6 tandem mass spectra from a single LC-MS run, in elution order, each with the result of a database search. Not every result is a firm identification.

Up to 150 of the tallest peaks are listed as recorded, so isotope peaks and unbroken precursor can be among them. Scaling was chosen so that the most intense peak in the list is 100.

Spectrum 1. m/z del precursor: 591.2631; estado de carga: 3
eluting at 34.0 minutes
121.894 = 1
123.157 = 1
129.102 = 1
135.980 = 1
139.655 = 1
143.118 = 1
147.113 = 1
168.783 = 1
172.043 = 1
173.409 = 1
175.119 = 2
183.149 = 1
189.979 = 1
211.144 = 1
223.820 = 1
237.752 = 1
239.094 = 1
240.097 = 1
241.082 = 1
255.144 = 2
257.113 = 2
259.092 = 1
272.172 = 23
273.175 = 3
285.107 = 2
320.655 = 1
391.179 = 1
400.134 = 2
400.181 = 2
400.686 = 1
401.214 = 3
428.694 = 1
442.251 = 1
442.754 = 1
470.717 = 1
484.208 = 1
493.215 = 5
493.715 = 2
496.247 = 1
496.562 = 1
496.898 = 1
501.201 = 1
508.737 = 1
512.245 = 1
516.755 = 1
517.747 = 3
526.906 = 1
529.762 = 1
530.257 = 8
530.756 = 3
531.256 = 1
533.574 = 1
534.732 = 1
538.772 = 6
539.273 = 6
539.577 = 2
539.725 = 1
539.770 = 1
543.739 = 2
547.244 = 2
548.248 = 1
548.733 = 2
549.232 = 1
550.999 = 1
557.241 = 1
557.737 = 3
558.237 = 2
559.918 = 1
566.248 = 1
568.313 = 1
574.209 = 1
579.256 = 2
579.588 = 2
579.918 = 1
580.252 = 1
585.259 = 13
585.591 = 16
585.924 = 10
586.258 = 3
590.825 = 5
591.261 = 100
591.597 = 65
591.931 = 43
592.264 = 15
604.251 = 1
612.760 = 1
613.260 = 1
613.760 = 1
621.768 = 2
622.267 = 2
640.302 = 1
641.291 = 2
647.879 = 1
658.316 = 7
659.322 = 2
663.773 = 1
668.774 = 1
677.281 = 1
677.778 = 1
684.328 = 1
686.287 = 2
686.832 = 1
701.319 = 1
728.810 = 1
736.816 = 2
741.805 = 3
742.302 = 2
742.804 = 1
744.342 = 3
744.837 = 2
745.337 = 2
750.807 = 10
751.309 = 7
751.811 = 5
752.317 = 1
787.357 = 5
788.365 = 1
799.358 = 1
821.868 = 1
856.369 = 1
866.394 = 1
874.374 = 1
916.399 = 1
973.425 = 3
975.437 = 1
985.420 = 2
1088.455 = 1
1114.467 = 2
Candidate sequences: {"[Delta:H(2)C(2)]-EEDRKDGEEQEEPR": "85%"}
Protein: DNA (cytosine-5)-methyltransferase 3A (DNMT3A, Q9Y6K1)
Annotation: {"175.119": "y1", "241.082": "internal EE-H2O", "255.144": "y2-NH3", "257.113": "a2", "259.092": "internal EE", "272.172": "y2", "273.175": "y2 13C", "285.107": "b2", "320.655": "y5-H2O^2", "391.179": "b6-H2O^2", "400.134": "b3", "400.181": "b6^2", "400.686": "b6^2 13C", "401.214": "y3", "428.694": "b7^2", "484.208": "b8-H2O^2", "493.215": "b8^2", "493.715": "b8^2 13C", "496.562": "y12^3", "496.898": "y12^3 13C", "512.245": "y4-H2O", "530.257": "y4", "531.256": "y4 13C", "539.577": "y13^3", "548.733": "b9-H2O^2", "549.232": "b9-H2O^2 13C", "557.737": "b9^2", "558.237": "b9^2 13C", "585.259": "p-H2O^3", "585.591": "p-NH3^3", "585.924": "p-NH3^3 13C", "586.258": "p-NH3^3 13C2", "591.261": "p^3", "591.597": "p^3 13C", "591.931": "p^3 13C2", "592.264": "p^3 13C3", "612.760": "b10-H2O^2", "613.260": "b10-H2O^2 13C", "613.760": "b10-H2O^2 13C2", "621.768": "b10^2", "622.267": "b10^2 13C", "640.302": "y5-H2O", "641.291": "y5-NH3", "658.316": "y5", "659.322": "y5 13C", "677.281": "b11-H2O^2", "677.778": "b11-H2O^2 13C", "684.328": "b5", "686.287": "b11^2", "686.832": "y11^2", "741.805": "b12-H2O^2", "742.302": "b12-H2O^2 13C", "742.804": "b12-H2O^2 13C2", "744.342": "y12^2", "744.837": "y12^2 13C", "745.337": "y12^2 13C2", "750.807": "b12^2", "751.309": "b12^2 13C", "751.811": "b12^2 13C2", "752.317": "b12^2 13C3", "787.357": "y6", "788.365": "y6 13C", "799.358": "b6", "856.369": "b7", "916.399": "y7", "973.425": "y8", "985.420": "b8", "1088.455": "y9", "1114.467": "b9"}

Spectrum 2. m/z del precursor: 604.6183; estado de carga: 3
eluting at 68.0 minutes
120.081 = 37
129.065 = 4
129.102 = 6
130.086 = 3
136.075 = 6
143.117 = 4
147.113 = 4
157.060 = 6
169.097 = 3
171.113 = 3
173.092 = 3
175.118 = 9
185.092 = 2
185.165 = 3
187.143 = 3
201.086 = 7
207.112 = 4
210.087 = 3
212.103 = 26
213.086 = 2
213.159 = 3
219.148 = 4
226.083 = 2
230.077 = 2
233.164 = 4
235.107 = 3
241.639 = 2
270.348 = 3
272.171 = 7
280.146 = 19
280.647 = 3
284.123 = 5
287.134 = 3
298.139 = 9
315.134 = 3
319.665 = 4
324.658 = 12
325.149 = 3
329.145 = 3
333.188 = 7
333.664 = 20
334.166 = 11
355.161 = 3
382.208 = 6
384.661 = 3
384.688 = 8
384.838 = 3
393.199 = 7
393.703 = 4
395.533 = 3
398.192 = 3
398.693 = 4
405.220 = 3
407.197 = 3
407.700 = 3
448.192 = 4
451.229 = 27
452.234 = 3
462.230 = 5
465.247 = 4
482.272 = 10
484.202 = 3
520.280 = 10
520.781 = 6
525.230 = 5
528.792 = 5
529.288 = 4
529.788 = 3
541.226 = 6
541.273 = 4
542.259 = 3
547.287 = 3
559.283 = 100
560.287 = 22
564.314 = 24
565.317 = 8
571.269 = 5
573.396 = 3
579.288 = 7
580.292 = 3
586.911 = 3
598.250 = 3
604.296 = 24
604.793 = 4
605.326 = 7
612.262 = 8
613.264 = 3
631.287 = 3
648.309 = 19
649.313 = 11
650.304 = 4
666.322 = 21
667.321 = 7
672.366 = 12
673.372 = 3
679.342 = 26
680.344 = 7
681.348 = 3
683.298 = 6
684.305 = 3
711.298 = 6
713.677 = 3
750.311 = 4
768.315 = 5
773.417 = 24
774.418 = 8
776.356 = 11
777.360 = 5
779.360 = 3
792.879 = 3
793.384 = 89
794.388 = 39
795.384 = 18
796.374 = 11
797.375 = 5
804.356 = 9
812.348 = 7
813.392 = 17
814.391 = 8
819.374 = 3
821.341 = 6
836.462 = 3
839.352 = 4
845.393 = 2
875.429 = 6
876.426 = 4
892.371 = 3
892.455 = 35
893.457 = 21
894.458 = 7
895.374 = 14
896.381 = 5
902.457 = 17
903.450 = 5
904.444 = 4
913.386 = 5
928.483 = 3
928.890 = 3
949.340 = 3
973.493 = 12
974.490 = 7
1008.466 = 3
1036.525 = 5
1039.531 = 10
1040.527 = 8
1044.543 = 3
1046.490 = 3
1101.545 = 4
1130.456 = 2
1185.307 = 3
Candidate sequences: {"[Acetyl]-GGAPAEGEGAAETLPEASR": "85%"}
Chemical formula: C74H118N22O31; Protein: DNA (cytosine-5)-methyltransferase 3A (DNMT3A, Q9Y6K1)
Annotation: {"129.065": "a2", "157.060": "b2", "175.118": "y1", "210.087": "b3-H2O", "280.146": "y5^2", "280.647": "y5^2 13C", "298.139": "internal PAE", "325.149": "b4", "329.145": "internal EGAA", "333.188": "y3", "355.161": "internal PAEG", "462.230": "y4", "484.202": "internal PAEGE", "525.230": "b6", "541.226": "internal PAEGEG", "541.273": "y5-H2O", "542.259": "y5-NH3", "559.283": "y5", "560.287": "y5 13C", "672.366": "y6", "673.372": "y6 13C", "683.298": "a8", "684.305": "a8 13C", "711.298": "b8", "750.311": "b9-H2O", "768.315": "b9", "773.417": "y7", "774.418": "y7 13C", "792.879": "y16^2", "821.341": "b10-H2O", "839.352": "b10", "892.371": "b11-H2O", "902.457": "y8", "973.493": "y9", "974.490": "y9 13C", "1101.545": "y11"}

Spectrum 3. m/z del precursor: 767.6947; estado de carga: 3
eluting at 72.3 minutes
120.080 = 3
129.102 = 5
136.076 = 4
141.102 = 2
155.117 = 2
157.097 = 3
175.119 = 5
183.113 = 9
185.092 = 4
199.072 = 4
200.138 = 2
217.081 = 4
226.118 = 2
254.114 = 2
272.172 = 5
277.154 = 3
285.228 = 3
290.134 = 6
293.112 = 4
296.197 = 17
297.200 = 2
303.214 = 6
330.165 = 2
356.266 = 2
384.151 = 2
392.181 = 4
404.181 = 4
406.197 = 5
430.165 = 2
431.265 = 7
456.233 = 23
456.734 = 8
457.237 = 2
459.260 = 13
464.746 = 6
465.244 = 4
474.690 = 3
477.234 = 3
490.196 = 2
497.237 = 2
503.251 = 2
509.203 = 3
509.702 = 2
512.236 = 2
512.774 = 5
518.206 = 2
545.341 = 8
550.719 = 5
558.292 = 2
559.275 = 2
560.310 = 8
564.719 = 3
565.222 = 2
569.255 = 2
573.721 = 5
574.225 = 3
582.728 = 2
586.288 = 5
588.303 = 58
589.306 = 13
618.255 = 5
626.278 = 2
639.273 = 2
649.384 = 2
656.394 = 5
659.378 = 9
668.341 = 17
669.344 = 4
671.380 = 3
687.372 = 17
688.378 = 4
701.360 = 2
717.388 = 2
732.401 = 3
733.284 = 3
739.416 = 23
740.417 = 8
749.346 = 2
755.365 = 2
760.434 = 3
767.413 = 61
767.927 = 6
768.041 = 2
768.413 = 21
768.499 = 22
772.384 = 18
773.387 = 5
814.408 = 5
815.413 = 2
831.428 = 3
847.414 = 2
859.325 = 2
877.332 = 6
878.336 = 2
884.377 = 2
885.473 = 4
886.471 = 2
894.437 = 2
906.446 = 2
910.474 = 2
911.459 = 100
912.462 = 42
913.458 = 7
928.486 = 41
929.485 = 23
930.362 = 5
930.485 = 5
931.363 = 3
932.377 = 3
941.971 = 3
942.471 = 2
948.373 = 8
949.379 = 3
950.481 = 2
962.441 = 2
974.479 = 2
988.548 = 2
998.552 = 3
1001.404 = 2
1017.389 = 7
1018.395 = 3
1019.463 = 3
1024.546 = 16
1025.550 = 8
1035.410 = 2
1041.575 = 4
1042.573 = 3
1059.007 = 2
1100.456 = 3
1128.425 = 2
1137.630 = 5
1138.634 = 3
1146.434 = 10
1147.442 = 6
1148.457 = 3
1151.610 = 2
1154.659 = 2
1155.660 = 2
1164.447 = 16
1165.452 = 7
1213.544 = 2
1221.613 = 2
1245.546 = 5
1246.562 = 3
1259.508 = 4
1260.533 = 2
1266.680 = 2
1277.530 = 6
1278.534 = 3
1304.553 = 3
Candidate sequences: no confident match

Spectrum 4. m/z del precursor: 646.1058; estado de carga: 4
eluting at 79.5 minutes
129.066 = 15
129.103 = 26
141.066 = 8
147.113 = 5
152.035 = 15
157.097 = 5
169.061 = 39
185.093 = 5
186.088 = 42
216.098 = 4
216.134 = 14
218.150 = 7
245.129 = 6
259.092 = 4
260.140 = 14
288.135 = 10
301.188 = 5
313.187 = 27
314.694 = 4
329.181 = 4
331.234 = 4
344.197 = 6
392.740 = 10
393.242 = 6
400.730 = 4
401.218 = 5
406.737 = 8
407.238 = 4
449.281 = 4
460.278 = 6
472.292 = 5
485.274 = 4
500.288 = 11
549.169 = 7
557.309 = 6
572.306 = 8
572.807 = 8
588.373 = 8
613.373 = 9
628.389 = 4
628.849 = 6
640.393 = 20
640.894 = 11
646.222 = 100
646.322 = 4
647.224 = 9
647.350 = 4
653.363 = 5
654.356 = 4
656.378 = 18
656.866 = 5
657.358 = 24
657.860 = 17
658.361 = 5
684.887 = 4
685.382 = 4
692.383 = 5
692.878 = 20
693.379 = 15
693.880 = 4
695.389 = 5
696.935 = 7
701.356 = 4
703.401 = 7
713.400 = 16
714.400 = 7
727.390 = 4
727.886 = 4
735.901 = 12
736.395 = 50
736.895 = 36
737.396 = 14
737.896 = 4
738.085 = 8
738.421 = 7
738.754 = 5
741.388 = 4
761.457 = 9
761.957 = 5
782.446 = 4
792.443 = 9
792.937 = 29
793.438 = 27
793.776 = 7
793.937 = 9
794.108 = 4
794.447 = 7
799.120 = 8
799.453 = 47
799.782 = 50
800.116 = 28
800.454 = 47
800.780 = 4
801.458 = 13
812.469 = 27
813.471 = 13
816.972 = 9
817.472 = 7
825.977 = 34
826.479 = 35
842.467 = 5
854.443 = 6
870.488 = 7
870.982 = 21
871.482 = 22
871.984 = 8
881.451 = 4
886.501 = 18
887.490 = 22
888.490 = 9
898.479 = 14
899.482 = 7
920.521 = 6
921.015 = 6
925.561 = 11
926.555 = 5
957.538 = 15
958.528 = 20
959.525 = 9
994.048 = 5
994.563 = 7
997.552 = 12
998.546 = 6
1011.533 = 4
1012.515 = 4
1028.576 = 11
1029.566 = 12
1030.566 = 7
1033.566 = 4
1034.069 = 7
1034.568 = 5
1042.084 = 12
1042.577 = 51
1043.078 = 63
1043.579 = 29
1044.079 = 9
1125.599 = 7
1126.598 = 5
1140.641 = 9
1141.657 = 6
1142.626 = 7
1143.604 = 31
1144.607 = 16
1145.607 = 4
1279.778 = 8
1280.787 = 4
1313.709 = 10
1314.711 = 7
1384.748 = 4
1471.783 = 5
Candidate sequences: {"GQPSKPFVGVLSAGINAASPN[Deamidated]KELAK": "99%"}
Chemical formula: C115H189N31O36; Protein: Maltose/maltodextrin-binding periplasmic protein (malE, P0AEX9)
Annotation: {"129.066": "internal AG", "129.103": "y1-H2O", "147.113": "y1", "157.097": "internal VG", "169.061": "b2-NH3", "185.093": "internal PS", "186.088": "b2", "216.098": "internal SAG", "216.134": "internal SK", "218.150": "y2", "245.129": "internal PF", "313.187": "internal PSK", "329.181": "internal LSAG", "331.234": "y3", "344.197": "internal PFV", "400.730": "y7^2", "401.218": "internal PFVG", "460.278": "y4", "472.292": "internal KPFV", "500.288": "internal PFVGV", "557.309": "internal PSKPF", "572.306": "y11^2", "572.807": "y11^2 13C", "588.373": "y5", "613.373": "internal PFVGVL", "628.849": "y12^2", "654.356": "b14-H2O^2", "656.378": "internal PSKPFV", "657.358": "y13^2", "657.860": "y13^2 13C", "658.361": "y13^2 13C2", "685.382": "y6-H2O", "692.878": "y14^2", "693.379": "y14^2 13C", "693.880": "y14^2 13C2", "695.389": "y21^3", "703.401": "y6", "727.390": "y15-H2O^2", "727.886": "y15-H2O^2 13C", "736.395": "y15^2", "736.895": "y15^2 13C", "737.396": "y15^2 13C2", "737.896": "y15^2 13C3", "738.085": "y22^3", "738.421": "y22^3 13C", "738.754": "y22^3 13C2", "782.446": "y7-H2O", "792.937": "y16^2", "793.438": "y16^2 13C", "793.937": "y16^2 13C2", "799.453": "y24^3", "799.782": "y24^3 13C", "800.116": "y24^3 13C2", "800.454": "y7", "801.458": "y7 13C", "842.467": "y17^2", "870.488": "a9", "870.982": "y18^2", "871.482": "y18^2 13C", "871.984": "y18^2 13C2", "881.451": "b9-NH3", "887.490": "y8", "888.490": "y8 13C", "898.479": "b9", "899.482": "b9 13C", "920.521": "y19^2", "921.015": "y19^2 13C", "958.528": "y9", "959.525": "y9 13C", "994.048": "y20^2", "997.552": "b10", "1029.566": "y10", "1030.566": "y10 13C", "1033.566": "y21-H2O^2", "1034.069": "y21-NH3^2", "1034.568": "y21-NH3^2 13C", "1042.577": "y21^2", "1043.078": "y21^2 13C", "1043.579": "y21^2 13C2", "1044.079": "y21^2 13C3", "1125.599": "y11-H2O", "1126.598": "y11-H2O 13C", "1143.604": "y11", "1144.607": "y11 13C", "1145.607": "y11 13C2", "1313.709": "y13", "1314.711": "y13 13C", "1384.748": "y14", "1471.783": "y15"}

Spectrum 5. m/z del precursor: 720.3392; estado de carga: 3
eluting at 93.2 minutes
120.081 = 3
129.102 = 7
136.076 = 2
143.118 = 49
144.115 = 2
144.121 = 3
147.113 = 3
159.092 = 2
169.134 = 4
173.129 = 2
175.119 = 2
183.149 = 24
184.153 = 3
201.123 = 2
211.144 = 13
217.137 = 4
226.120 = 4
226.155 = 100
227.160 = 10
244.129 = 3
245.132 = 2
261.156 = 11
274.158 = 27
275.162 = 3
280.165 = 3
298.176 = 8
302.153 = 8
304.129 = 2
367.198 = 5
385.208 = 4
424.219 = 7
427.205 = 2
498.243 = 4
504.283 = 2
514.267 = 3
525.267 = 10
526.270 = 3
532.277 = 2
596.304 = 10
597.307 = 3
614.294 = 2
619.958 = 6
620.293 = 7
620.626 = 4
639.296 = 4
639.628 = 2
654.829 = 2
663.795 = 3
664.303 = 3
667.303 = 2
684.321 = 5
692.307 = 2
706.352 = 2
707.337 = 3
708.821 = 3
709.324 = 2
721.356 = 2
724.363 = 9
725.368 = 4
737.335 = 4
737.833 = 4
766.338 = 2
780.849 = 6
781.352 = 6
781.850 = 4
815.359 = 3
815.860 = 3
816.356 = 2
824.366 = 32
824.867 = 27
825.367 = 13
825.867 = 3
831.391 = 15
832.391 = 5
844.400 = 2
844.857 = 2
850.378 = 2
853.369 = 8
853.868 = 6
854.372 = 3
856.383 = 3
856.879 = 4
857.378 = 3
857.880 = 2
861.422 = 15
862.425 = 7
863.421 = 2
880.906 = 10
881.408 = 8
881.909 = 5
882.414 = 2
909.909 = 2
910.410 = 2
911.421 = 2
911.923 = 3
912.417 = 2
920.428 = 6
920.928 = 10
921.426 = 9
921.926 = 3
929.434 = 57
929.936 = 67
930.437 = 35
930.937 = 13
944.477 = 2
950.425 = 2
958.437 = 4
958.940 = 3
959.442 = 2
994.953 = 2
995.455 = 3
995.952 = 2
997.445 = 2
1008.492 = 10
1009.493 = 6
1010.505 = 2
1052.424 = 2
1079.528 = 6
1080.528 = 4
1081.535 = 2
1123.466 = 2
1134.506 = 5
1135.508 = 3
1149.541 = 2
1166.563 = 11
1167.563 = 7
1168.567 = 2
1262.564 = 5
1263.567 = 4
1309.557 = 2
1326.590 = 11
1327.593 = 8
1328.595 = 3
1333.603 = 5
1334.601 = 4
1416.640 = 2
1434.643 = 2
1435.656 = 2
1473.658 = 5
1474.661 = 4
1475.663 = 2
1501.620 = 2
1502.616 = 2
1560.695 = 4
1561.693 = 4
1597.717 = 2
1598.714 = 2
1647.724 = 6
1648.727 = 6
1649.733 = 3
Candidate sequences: {"[Carbamidomethyl]-LMPLSSFC[Carbamidomethyl]SAFHQATYNK": "80%"}
Annotation: {"120.081": "imm F", "129.102": "y1-H2O", "136.076": "imm Y", "143.118": "a1", "144.121": "a1 13C", "147.113": "y1", "173.129": "internal LS-CO", "183.149": "internal PL-CO", "184.153": "internal PL-CO 13C", "201.123": "internal LS", "211.144": "internal PL", "244.129": "y2-NH3", "261.156": "y2", "274.158": "a2", "275.162": "a2 13C", "280.165": "internal PLS-H2O", "298.176": "internal PLS", "302.153": "b2", "385.208": "internal PLSS", "424.219": "y3", "525.267": "y4", "526.270": "y4 13C", "532.277": "internal PLSSF", "596.304": "y5", "597.307": "y5 13C", "619.958": "y16^3", "620.293": "y16^3 13C", "620.626": "y16^3 13C2", "663.795": "y11^2", "664.303": "y11^2 13C", "692.307": "internal PLSSFC[Carbamidomethyl]", "706.352": "y6-H2O", "707.337": "y6-NH3", "724.363": "y6", "725.368": "y6 13C", "737.335": "y12^2", "737.833": "y12^2 13C", "780.849": "y13^2", "781.352": "y13^2 13C", "781.850": "y13^2 13C2", "815.359": "y14-H2O^2", "815.860": "y14-H2O^2 13C", "816.356": "y14-H2O^2 13C2", "824.366": "y14^2", "824.867": "y14^2 13C", "825.367": "y14^2 13C2", "825.867": "y14^2 13C3", "844.400": "y7-NH3", "861.422": "y7", "862.425": "y7 13C", "863.421": "y7 13C2", "880.906": "y15^2", "881.408": "y15^2 13C", "881.909": "y15^2 13C2", "882.414": "y15^2 13C3", "920.428": "y16-H2O^2", "920.928": "y16-NH3^2", "921.426": "y16-NH3^2 13C", "921.926": "y16-NH3^2 13C2", "929.434": "y16^2", "929.936": "y16^2 13C", "930.437": "y16^2 13C2", "930.937": "y16^2 13C3", "994.953": "y17^2", "995.455": "y17^2 13C", "995.952": "y17^2 13C2", "1008.492": "y8", "1009.493": "y8 13C", "1010.505": "y8 13C2", "1079.528": "y9", "1080.528": "y9 13C", "1081.535": "y9 13C2", "1149.541": "y10-NH3", "1166.563": "y10", "1167.563": "y10 13C", "1168.567": "y10 13C2", "1309.557": "y11-NH3", "1326.590": "y11", "1327.593": "y11 13C", "1328.595": "y11 13C2", "1473.658": "y12", "1474.661": "y12 13C", "1475.663": "y12 13C2", "1560.695": "y13", "1561.693": "y13 13C", "1647.724": "y14", "1648.727": "y14 13C", "1649.733": "y14 13C2"}

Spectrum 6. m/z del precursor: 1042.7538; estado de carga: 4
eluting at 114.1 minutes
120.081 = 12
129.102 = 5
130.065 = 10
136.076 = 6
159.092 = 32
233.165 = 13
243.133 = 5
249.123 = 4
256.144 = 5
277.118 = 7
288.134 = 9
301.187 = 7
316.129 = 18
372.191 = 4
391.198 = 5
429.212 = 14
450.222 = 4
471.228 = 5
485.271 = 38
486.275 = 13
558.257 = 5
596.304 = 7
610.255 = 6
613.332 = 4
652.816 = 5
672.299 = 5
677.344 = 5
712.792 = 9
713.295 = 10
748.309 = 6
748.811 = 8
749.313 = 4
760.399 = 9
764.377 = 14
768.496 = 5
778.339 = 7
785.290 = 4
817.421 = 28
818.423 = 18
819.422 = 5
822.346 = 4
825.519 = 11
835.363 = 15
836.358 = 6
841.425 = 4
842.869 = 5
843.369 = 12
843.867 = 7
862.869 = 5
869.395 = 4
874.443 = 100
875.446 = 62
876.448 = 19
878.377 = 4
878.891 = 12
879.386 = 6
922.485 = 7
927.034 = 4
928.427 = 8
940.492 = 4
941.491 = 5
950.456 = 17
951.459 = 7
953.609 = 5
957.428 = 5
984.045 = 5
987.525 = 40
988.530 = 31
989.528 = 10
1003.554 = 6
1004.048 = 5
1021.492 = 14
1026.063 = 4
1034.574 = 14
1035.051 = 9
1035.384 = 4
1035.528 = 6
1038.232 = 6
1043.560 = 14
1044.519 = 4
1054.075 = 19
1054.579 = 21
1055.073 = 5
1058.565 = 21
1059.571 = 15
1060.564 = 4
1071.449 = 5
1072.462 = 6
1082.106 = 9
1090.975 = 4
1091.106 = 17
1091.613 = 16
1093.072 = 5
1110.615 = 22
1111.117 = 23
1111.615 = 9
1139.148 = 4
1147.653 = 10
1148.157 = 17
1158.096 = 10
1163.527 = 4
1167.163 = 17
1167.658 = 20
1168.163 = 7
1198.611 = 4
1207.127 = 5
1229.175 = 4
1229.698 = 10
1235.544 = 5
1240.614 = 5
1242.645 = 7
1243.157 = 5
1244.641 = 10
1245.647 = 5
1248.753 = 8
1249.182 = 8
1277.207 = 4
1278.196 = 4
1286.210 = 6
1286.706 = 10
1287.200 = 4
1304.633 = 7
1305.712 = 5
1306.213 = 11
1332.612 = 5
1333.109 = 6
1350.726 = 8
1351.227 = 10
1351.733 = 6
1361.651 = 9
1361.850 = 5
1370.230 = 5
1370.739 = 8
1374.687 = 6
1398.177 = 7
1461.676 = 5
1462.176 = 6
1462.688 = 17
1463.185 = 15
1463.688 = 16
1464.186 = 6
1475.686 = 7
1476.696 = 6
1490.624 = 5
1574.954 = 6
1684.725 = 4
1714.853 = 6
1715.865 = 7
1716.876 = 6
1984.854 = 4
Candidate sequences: unassigned

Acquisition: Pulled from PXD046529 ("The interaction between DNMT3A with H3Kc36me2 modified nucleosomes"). The sample is from Homo sapiens. Cross-linking mass spectrometry of recombinant DNMT3A1 (residues 1-427) bound to H3Kc36me2-modified nucleosomes, to map the interfaces between the methyltransferase and the nucleosome. All runs come from one cross-linked complex and are repeat injections or replicates, with no condition groups. DNMT3A1(1-427):H3Kc36me2 nucleosome complex cross-linked with EDC/sulfo-NHS, high-MW SDS-PAGE bands excised, trypsin digested, StageTip desalted; EASY-Spray 50 cm C18 nanoLC, Orbitrap Fusion Lumos, DDA, HCD, high/high acquisition. Conditions of this sample: material: recombinant DNMT3A1 (1-427) in complex with H3Kc36me2 nucleosomes; treatment: EDC/sulfo-NHS cross-linking; extract: gel bands above DNMT3A1 1-427, tryptic digest. The proteins had been digested by trypsin. Run on Orbitrap Fusion Lumos.